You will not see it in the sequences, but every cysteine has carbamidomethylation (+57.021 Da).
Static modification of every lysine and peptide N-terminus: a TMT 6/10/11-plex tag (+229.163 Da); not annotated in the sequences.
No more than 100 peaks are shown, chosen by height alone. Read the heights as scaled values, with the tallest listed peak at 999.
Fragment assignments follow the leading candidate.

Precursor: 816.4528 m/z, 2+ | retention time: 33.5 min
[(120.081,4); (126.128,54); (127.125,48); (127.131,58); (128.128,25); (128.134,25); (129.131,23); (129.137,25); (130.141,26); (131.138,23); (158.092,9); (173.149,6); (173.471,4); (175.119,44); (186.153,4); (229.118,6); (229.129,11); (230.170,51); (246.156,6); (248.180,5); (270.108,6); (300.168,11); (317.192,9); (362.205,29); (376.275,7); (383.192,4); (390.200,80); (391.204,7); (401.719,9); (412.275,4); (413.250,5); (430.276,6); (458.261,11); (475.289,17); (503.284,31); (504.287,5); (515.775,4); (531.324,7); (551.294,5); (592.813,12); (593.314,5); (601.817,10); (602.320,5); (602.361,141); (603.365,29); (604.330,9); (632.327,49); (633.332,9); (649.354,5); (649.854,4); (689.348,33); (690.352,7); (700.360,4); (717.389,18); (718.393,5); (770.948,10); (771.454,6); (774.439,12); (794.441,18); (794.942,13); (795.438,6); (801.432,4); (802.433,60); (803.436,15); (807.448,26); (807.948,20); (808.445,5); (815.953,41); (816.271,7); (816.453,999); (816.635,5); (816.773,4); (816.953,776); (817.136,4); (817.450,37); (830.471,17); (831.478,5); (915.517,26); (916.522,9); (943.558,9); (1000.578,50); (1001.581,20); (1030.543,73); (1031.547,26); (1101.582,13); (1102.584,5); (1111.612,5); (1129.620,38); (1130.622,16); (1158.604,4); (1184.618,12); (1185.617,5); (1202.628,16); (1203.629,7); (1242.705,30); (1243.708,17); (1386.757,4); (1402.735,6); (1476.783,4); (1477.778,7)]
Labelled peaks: 175.12 y1, 246.16 y2, 317.19 y3, 430.28 y4, 531.32 y5, 602.36 y6, 717.39 y7, 830.47 y8, 943.56 y9, 1000.58 y10, 1129.62 y11, 1242.71 y12, 390.20 b1, 503.28 b2, 632.33 b3, 689.35 b4, 802.43 b5, 915.52 b6, 1030.54 b7, 1101.58 b8, 1202.63 b9, 1386.76 b11, 158.09 y1-NH3, 229.13 y2-NH3, 300.17 y3-NH3, 413.25 y4-NH3, 700.36 y7-NH3, 1111.61 y11-H2O, 1184.62 b9-H2O, 362.21 a1, 475.29 a2, 604.33 a3, 774.44 a5, 807.45 p-H2O++, 816.45 p++, 229.12 int ID, 230.17 tag ion, 126.13 reporter ion, 127.13 reporter ion, 127.13 reporter ion, 128.13 reporter ion, 128.13 reporter ion, 129.13 reporter ion, 129.14 reporter ion, 130.14 reporter ion, 131.14 reporter ion, 391.20 b1 isotope, 504.29 b2 isotope, 603.37 y6 isotope, 633.33 b3 isotope, 690.35 b4 isotope, 718.39 y7 isotope, 803.44 b5 isotope, 807.95 p-H2O++ isotope, 808.45 p-H2O++ 2nd isotope, 816.95 p++ isotope, 817.45 p++ 2nd isotope, 831.48 y8 isotope, 916.52 b6 isotope, 1001.58 y10 isotope, 1031.55 b7 isotope, 1102.58 b8 isotope, 1130.62 y11 isotope, 1185.62 b9-H2O isotope, 1203.63 b9 isotope, 1243.71 y12 isotope
Peptide call: CIEGLIDATLAAR [high, 99%]
Modifications: only the fixed ones | Calculated mass: 1630.8915 Da | Source protein: UDP-galactopyranose mutase-like protein (CTHT_0002740, G0RZF1) | Neutral mass: 1630.891 Da | Stretches of unproven order: none

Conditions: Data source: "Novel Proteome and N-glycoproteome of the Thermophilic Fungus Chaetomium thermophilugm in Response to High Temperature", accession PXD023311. Species: Thermochaetoides thermophila. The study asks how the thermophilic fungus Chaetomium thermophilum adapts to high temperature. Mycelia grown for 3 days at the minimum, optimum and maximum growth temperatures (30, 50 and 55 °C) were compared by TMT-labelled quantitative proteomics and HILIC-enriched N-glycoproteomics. The sample: strain: CGMCC 3.17990; material: mycelium; medium: CCM medium; time: 3 days growth; temperature: 30, 50 and 55 °C mixed in one TMT set; fraction: 9. The enzyme used for digestion was trypsin. Setup: Q Exactive Plus, HCD.